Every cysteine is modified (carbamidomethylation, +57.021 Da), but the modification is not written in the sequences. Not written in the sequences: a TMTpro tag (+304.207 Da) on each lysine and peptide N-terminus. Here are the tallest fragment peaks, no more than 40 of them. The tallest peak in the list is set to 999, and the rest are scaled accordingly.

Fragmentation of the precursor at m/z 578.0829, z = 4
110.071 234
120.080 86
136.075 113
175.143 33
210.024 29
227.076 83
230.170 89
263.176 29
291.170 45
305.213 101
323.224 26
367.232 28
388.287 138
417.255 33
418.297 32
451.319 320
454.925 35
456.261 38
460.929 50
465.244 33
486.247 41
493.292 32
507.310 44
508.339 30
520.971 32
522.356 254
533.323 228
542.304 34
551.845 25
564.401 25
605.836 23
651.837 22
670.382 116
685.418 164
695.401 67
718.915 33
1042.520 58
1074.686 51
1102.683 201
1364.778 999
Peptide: LDHKFDLM(+15.99)YAK (99%)
Modified residues: oxidation on M8
Calculated mass: 2308.3071 Da
Mass error: -2.0 ppm
Intensity explained: 76%
Backbone bonds with an ion: 10 of 10
Assigned peaks:
110.071  immonium H
120.080  immonium F
136.075  immonium Y
305.213  intact tag
417.255  b5 3+
418.297  b1
451.319  y1
493.292  b7 3+
522.356  y2
533.323  b2
542.304  b8 3+
551.845  b4 2+
670.382  b3
685.418  y3
695.401  int(KFD)
1074.686  a4
1102.683  b4
1364.778  b6

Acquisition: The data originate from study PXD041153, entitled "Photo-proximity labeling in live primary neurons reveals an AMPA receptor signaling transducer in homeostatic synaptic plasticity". Sample source (organism): Rattus norvegicus. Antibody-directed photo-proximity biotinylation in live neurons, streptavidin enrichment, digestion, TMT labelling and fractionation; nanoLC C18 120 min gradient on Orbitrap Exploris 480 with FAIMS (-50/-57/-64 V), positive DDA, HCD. The sample: material: primary neurons. Digest: trypsin. The mass spectrometer used for acquisition was Orbitrap Exploris 480. Where isotope peaks gave a fragment's charge, it was converted to its singly charged m/z.